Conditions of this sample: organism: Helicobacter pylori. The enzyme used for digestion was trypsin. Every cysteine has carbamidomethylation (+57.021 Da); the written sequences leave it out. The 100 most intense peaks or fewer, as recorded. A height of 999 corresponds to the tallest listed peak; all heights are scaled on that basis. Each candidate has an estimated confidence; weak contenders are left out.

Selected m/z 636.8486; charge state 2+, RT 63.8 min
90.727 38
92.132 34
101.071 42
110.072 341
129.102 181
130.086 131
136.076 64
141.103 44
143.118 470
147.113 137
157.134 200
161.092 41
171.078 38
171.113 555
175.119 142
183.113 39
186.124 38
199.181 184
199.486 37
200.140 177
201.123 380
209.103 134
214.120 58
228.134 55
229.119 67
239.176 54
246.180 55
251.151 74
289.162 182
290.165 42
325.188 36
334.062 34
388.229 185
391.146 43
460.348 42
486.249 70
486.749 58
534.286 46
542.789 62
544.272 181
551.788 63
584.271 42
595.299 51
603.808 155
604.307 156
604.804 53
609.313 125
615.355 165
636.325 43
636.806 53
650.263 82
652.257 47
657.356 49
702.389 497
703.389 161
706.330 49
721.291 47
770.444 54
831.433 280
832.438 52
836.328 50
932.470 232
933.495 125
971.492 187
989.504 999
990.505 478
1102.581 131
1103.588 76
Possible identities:
1. VAIGTESNLVNR (99%)
Modifications: none | Molecular formula: C53H93N17O19 | Monoisotopic mass: 1271.6834 Da | Precursor error: -0.6 ppm | Matched intensity: 58% | Bonds covered: 9 of 11 | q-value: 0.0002 | Neutral mass: 1271.683 Da | Stretches of unproven order: V1-A2, N8-L9
Fragment annotation: y1 at 175.119, y2 at 289.162, y3 at 388.229, y5 at 615.355, y6 at 702.389, y7 at 831.433, y8 at 932.470, y9 at 989.504, y10 at 1102.581, y10^2 at 551.788, b2 at 171.113, y9-H2O at 971.492, y9-H2O^2 at 486.249, y10-H2O^2 at 542.789, a2 at 143.118, int VN-CO at 186.124, int NL-CO at 200.140, int VN at 214.120, int NL at 228.134, y2 13C at 290.165, y9-H2O^2 13C at 486.749, y6 13C at 703.389, y7 13C at 832.438, y9 13C at 990.505, y10 13C at 1103.588